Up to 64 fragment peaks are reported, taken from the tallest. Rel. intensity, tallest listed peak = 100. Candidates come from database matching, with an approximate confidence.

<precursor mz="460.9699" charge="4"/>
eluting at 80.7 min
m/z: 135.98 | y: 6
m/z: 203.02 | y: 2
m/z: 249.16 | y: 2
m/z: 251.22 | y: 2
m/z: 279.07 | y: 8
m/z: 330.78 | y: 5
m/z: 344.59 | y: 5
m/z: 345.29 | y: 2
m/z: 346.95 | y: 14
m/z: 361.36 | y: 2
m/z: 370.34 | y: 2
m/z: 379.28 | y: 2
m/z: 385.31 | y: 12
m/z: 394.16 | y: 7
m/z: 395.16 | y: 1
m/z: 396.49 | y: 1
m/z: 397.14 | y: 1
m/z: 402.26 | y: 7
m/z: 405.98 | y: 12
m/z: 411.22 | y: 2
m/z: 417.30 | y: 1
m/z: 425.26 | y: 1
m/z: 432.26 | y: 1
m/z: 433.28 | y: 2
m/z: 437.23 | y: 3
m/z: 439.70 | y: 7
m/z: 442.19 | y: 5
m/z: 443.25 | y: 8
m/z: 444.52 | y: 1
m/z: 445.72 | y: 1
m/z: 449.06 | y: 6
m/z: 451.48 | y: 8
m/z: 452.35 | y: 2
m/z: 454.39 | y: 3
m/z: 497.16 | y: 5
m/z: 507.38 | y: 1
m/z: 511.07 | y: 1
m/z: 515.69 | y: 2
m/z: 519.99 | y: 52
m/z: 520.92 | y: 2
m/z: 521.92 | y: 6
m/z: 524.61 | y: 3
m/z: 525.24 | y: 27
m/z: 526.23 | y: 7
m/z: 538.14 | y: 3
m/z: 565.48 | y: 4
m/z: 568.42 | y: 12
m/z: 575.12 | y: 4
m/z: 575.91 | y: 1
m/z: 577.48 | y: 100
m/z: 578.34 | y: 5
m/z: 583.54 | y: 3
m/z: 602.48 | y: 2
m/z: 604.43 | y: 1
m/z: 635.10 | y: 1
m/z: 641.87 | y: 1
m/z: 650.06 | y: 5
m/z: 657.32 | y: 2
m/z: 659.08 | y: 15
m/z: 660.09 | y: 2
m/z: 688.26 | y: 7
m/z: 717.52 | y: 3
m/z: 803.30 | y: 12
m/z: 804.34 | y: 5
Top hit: FMDMYDLDAHVDKIK, probability 99%
Error: -1.7 ppm
Share of listed intensity explained: 67%
Bonds covered: 6 of 14
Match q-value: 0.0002
Organism: Clostridioides difficile
Annotated peaks:
- 279.07: b2+
- 346.95: y9+++
- 385.31: y10+++
- 394.16: b3+
- 395.16: b3+ M+1
- 405.98: y7++
- 497.16: a4+
- 519.99: y9++
- 525.24: b4+
- 526.23: b4+ M+1
- 568.42: y10-H2O++
- 577.48: y10++
- 659.08: y11++
- 688.26: b5+
- 803.30: b6+
- 804.34: b6+ M+1

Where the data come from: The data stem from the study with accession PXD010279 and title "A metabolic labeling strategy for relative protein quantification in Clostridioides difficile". The material is from Clostridioides difficile 630. Conditions of this sample: strain: 630Δerm; material: cells; extract: cytosolic protein fraction; medium: brain heart infusion (BHI) complex medium; time: late exponential phase; internal standard: 15N-labelled cells grown on 15N-CDCM. The proteins were cleaved with trypsin. The measurements used LTQ Orbitrap Velos as the mass spectrometer and CID for fragmentation. Expect fragment mass errors of up to 0.5 m/z.